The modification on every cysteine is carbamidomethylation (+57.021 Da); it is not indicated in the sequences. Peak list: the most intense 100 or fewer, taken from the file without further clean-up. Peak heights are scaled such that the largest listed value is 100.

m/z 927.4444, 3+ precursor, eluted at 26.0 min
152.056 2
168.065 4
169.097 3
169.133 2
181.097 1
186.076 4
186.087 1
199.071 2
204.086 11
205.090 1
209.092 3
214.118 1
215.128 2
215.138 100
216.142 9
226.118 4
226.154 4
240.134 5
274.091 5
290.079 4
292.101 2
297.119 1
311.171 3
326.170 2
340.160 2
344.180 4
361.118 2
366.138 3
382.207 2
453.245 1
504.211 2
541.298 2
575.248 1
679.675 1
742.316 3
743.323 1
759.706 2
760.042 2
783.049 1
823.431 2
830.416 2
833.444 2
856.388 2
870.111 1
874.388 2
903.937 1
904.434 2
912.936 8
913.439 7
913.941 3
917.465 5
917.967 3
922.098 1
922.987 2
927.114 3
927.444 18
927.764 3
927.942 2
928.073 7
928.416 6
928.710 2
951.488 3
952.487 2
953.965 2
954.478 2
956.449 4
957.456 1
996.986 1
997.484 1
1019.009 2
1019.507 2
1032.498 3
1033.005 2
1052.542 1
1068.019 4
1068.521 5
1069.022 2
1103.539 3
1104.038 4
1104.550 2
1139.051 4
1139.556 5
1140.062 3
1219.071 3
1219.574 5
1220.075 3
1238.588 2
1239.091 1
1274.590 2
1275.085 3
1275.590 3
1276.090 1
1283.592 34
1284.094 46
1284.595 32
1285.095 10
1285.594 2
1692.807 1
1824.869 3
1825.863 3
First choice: GSSPQNTTTPKPSVEGQQPAAAAACEPV, 90%
Chemical formula: C115H186N34O44S; Calculated mass: 2779.3083 Da; Precursor error: +1.1 ppm; Explained intensity: 76%; Backbone bonds with an ion: 9 of 27; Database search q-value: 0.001; Measured neutral mass: 2779.311 Da
Ion assignments: internal-PA at 169.097, internal-GQ at 186.087, internal-AAA at 214.118, y2 at 215.138, y2 isotope at 216.142, internal-PQ at 226.118, internal-PK at 226.154, internal-PAA at 240.134, internal-CE at 290.079, internal-PAAA at 311.171, y3-H2O at 326.170, internal-PQN at 340.160, y3 at 344.180, internal-ACE at 361.118, internal-PAAAA at 382.207, internal-PAAAAA at 453.245, y4 at 504.211, y5 at 575.248, b9 at 874.388, b18-H2O 2+ at 903.937, b18-H2O 2+ isotope at 904.434, b18 2+ at 912.936, b18 2+ isotope at 913.439, b18 2+ 2nd isotope at 913.941, precursor 3+ at 927.444, y19 2+ at 953.965, y10 at 956.449, y10 isotope at 957.456, b20 2+ at 996.986, b20 2+ isotope at 997.484, b21 2+ at 1032.498, b21 2+ isotope at 1033.005, b22 2+ at 1068.019, b22 2+ isotope at 1068.521, b22 2+ 2nd isotope at 1069.022, b23 2+ at 1103.539, b23 2+ isotope at 1104.038, b24 2+ at 1139.051, b24 2+ isotope at 1139.556, b24 2+ 2nd isotope at 1140.062, b25 2+ at 1219.071, b25 2+ isotope at 1219.574, b25 2+ 2nd isotope at 1220.075, b26-H2O 2+ at 1274.590, b26-H2O 2+ isotope at 1275.085, b26-H2O 2+ 2nd isotope at 1275.590, b26-H2O 2+ 3rd isotope at 1276.090, b26 2+ at 1283.592, b26 2+ isotope at 1284.094, b26 2+ 2nd isotope at 1284.595, b26 2+ 3rd isotope at 1285.095, b18 at 1824.869, b18 isotope at 1825.863

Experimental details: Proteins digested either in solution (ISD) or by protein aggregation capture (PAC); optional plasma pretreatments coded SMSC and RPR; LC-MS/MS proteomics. Protease used: trypsin. Fragmentation used: HCD.